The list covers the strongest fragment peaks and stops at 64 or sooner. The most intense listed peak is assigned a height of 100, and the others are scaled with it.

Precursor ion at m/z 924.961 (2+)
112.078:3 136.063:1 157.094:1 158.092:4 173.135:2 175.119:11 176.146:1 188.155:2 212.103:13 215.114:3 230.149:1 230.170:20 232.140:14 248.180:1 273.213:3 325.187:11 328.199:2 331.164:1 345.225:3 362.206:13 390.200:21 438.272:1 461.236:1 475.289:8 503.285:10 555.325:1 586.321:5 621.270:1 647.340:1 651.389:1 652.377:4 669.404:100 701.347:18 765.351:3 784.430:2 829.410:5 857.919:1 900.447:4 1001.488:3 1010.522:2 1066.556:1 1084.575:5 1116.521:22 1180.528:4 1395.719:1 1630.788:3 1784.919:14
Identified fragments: 158.092 y(1)-NH3, 175.119 y(1), 212.103 internal-PN, 215.114 y(2)-NH3, 230.170 intact tag, 232.140 y(2), 325.187 internal-PNI, 328.199 y(3)-NH3, 345.225 y(3), 362.206 a(1), 390.200 b(1), 438.272 internal-PNIL, 475.289 a(2), 503.285 b(2), 555.325 y(5)-NH3, 586.321 b(3)-CH4SO, 652.377 y(6)-NH3, 669.404 y(6), 701.347 b(4)-CH4SO, 765.351 b(4), 784.430 y(7), 829.410 b(5)-CH4SO, 900.447 b(6)-CH4SO, 1001.488 b(7)-CH4SO, 1066.556 y(10)-H2O, 1084.575 y(10), 1116.521 b(8)-CH4SO, 1180.528 b(8), 1395.719 y(13)-CH4SO
Call: [TMT6plex]-C[Carbamidomethyl]LM[Oxidation]DQATDPNILGR, probability 99%
Calculated mass: 1847.9073 Da; Intensity explained: 88%; Backbone bonds with an ion: 8 of 13; Residues whose order the peaks leave open: M3-D4, Q5-T7, P9-I11

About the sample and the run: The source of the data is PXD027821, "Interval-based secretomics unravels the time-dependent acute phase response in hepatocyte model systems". The sample under study is from Homo sapiens. The sample: material: secretome (cell culture supernatant). Cleavage enzyme: trypsin. The data come from Q Exactive.